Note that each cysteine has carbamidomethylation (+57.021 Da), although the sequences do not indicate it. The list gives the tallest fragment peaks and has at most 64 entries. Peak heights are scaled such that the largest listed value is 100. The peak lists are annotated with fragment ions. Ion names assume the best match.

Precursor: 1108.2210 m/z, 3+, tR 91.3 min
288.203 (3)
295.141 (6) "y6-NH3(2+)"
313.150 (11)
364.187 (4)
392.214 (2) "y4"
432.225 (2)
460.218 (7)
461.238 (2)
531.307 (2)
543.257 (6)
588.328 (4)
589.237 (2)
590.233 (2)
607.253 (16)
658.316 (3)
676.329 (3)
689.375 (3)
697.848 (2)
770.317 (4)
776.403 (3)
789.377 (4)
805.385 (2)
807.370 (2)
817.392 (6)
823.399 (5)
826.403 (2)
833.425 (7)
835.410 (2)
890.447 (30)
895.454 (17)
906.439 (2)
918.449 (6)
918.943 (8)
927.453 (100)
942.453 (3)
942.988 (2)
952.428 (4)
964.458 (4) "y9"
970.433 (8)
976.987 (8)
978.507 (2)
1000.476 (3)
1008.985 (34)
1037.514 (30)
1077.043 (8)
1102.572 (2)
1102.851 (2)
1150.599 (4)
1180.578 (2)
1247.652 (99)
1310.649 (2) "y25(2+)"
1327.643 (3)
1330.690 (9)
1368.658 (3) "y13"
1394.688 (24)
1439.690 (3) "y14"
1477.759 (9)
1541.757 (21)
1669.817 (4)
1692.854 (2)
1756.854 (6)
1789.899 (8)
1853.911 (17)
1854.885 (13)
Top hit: VINDNFGIKEALMTTVHAMTATQMVVDGTSK (prob. 60%)
Probable co-eluting peptide: SLYPSQFM(+15.99)PIFGGSTGGWLR (2+), giving 288.20 y2 | 364.19 b3 | 461.24 b4 | 531.31 y4 | 588.33 y5 | 676.33 b6 | 689.38 y6 | 776.40 y7 | 823.40 b7 | 833.43 y8 | 890.45 y9 | 970.43 b8 | 1037.51 y10 | 1150.60 y11 | 1180.58 b10 | 1247.65 y12 | 1327.64 b11 | 1394.69 y13 | 1541.76 y14 | 1669.82 y15 | 1756.85 y16 | 1853.91 y17

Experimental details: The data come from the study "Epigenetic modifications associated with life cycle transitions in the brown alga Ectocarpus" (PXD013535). Source organism: Ectocarpus siliculosus. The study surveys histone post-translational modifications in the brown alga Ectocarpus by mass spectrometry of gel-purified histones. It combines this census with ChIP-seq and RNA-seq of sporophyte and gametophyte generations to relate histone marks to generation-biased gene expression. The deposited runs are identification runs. Conditions of this sample: strain: Ec32; material: histones from isolated nuclei; extract: acid-extracted histones, SDS-PAGE gel band, protease digest. Cleavage enzyme: trypsin. MS instrument: Q Exactive HF-X | fragmentation: HCD.